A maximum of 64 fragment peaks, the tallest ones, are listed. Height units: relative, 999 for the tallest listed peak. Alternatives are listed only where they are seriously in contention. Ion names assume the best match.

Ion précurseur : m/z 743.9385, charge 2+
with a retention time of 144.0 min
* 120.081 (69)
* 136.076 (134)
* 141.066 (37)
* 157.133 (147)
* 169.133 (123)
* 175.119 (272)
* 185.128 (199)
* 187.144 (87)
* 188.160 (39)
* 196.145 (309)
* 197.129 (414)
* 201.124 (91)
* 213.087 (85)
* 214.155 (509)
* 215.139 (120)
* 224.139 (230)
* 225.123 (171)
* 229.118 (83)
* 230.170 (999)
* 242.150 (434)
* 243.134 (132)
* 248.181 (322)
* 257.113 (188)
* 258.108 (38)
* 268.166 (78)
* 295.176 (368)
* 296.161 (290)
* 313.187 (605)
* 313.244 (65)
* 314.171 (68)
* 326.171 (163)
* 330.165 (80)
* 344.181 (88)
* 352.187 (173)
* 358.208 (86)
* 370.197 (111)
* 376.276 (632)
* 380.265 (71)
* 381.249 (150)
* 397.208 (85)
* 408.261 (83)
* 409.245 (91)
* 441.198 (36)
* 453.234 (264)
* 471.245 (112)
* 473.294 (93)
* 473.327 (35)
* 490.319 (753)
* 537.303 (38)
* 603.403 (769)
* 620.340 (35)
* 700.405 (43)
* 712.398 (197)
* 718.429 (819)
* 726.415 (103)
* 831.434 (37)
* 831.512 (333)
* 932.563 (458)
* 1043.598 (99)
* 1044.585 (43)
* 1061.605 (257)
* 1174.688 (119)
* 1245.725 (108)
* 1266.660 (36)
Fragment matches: intact tag at 230.170, y4 at 718.429, y3 at 603.403, y2 at 490.319, y1 at 376.276, b3 at 313.187, a2 at 214.155, y6 at 932.563, b2 at 242.150, TI-H2O internal at 197.129, b3-H2O at 295.176, y5 at 831.512, b3-NH3 at 296.161, y7 at 1061.605, b2-H2O at 224.139, LA internal at 185.128, b2-NH3 at 225.123, LET-H2O internal at 326.171, LA-CO internal at 157.133, LE internal at 243.134, TI internal at 215.139, y8 at 1174.688, y9 at 1245.725, y7-H2O at 1043.598, y2-NH3 at 473.294, b4-NH3 at 409.245, ID-CO internal at 201.124, LET internal at 344.181, TI-CO internal at 187.144, ID internal at 229.118, b4-H2O at 408.261, TID internal at 330.165, ALE internal at 314.171, y7-NH3 at 1044.585, b5-H2O at 537.303
Shortlist: {"QLALETIDINK[TMT6plex]": "99%"}
PTMs: a TMT 6/10/11-plex tag on K11 | Elemental formula: C63[13C]4H116N15[15N]O21 | Calculated mass: 1485.8605 Da | Precursor error: +1.3 ppm | Intensity explained: 75% | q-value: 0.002 | From protein: Splicing factor 3A subunit 2 (SF3A2, Q15428) | Position in protein: 32-42 | Protein's organism: Homo sapiens | Precursor neutral mass: 1485.862 Da | Order not shown by the fragments: Q1-L2

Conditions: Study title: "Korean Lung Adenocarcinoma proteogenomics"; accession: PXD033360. In terms of species, the sample is from Homo sapiens. Sample conditions: material: lung tissue; clinical group: never-smoker lung adenocarcinoma without EGFR or ALK alteration; extract: tryptic peptides, high-pH reversed-phase fraction, global proteome; fraction: 5. Peptides were generated by digestion with trypsin. For these measurements the instrument was Q Exactive and fragmentation was done by HCD.